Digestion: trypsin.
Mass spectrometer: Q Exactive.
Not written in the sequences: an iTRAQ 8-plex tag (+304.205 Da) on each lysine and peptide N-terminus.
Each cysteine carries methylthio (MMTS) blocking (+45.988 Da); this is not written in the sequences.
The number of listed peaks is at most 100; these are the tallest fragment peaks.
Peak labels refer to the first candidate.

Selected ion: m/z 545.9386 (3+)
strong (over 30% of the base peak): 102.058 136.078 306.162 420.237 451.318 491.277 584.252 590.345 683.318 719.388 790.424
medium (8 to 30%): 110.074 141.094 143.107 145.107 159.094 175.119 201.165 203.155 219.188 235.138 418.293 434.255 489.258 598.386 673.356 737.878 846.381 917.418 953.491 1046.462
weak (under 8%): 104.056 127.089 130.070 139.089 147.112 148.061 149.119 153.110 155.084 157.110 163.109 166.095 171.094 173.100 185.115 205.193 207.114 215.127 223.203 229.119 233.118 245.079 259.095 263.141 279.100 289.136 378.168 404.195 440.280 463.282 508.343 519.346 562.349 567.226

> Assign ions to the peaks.
y1 175.119
y2 306.162
y4 584.252
y5 683.318
y6 846.381
y7 917.418
y8 1046.462
b1 420.237
b2 491.277
b3 590.345
b4 719.388
b5 790.424
b6 953.491
y2-NH3 289.136
y4-NH3 567.226
a2 463.282
a3 562.349
int. VE 229.119
int. YV 263.141
int. YD 279.100
int. VYD 378.168
Imm-Y 136.078

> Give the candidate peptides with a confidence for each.
N[Deamidated]AVEAYVYDMR (99%)